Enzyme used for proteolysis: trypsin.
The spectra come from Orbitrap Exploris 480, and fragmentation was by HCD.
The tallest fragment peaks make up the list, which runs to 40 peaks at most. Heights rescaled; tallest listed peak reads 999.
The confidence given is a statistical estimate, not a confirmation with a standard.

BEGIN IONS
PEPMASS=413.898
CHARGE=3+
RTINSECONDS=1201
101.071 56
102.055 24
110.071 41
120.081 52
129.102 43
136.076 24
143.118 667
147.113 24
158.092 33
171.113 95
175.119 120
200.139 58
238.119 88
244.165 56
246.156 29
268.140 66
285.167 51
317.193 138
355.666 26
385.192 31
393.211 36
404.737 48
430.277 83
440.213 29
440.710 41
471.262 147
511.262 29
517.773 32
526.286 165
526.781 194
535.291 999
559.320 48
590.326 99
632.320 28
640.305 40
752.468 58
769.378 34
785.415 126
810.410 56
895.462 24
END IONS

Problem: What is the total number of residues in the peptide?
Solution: Length: 11 residues.

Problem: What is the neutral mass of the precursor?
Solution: Applying (m/z − 1.00728) × 3 yields 1238.672 Da.

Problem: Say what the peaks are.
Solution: 535.291 [y9++] | 143.118 [a2] | 526.781 [y9-NH3++] | 526.286 [y9-H2O++] | 471.262 [y8++] | 317.193 [y3] | 785.415 [y7] | 175.119 [y1] | 171.113 [b2] | 430.277 [y4] | 101.071 [imm Q] | 810.410 [b7] | 285.167 [int. QR] | 559.320 [y5] | 393.211 [y7++] | 158.092 [y1-NH3] | 511.262 [int. QRPE] | 246.156 [y2] | 102.055 [imm E]

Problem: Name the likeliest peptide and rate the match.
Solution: GLQRPEEIAAR - very high

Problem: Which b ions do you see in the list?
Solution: b2 and b7.

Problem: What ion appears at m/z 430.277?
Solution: The ion y4 accounts for m/z 430.277: the last 4 residues (IAAR), charge 1+.

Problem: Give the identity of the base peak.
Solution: That peak, m/z 535.291, is y9++: the last 9 residues (QRPEEIAAR), charge 2+.

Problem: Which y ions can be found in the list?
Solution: y1, y2, y3, y4, y5, y7, y8 and y9.